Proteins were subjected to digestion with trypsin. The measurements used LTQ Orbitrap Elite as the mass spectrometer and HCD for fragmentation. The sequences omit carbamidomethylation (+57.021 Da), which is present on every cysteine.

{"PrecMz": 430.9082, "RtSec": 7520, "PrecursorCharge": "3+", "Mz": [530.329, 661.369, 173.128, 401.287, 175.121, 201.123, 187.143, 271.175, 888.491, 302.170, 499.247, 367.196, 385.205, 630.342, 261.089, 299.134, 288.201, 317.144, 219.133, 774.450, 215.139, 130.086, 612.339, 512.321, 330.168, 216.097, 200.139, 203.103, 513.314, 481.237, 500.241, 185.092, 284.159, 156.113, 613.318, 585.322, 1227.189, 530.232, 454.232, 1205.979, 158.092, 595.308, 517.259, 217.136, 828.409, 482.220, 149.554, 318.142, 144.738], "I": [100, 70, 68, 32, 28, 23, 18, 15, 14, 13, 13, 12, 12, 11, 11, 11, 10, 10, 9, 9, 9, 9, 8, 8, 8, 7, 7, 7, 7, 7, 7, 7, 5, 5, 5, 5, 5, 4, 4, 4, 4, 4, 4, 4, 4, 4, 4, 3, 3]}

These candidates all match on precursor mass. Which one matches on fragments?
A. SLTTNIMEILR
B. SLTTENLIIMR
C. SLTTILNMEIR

Answer: A
b and y ions matched: 11 for A, 4 for B and 5 for C.

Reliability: secure
Interpreted peaks:
mz,ion
175.121,y1+
288.201,y2+
401.287,y3+
530.329,y4+
661.369,y5+
774.450,y6+
888.491,y7+
201.123,b2+
302.170,b3+
517.259,b5+
630.342,b6+
158.092,y1-NH3+
271.175,y2-NH3+
512.321,y4-H2O+
284.159,b3-H2O+
385.205,b4-H2O+
499.247,b5-H2O+
500.241,b5-NH3+
612.339,b6-H2O+
613.318,b6-NH3+
173.128,a2+
185.092,int TT-H2O
187.143,int LT-CO
203.103,int TT
215.139,int LT
216.097,int TN
261.089,int ME
299.134,int TTN-H2O
317.144,int TTN